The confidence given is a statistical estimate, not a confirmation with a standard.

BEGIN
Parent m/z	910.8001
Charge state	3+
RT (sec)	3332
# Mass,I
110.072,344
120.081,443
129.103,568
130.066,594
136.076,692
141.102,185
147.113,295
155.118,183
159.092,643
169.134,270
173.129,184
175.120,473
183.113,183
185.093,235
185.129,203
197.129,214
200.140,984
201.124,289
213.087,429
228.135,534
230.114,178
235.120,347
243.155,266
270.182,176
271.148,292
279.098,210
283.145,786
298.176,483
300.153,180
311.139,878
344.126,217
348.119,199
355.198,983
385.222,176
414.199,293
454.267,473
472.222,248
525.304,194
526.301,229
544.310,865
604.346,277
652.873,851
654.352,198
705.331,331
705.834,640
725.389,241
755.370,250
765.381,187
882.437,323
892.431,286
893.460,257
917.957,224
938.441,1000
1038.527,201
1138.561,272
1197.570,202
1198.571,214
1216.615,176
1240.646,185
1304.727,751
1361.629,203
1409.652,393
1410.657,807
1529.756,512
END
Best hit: unassigned
Neutral mass: 2729.378 Da

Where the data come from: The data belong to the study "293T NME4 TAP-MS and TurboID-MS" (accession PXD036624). In terms of species, the sample is from Homo sapiens. Experimental condition: strain: HEK293T; material: cells; treatment: bait: NME4. Digestion enzyme: trypsin. These are HCD spectra acquired on Q Exactive HF.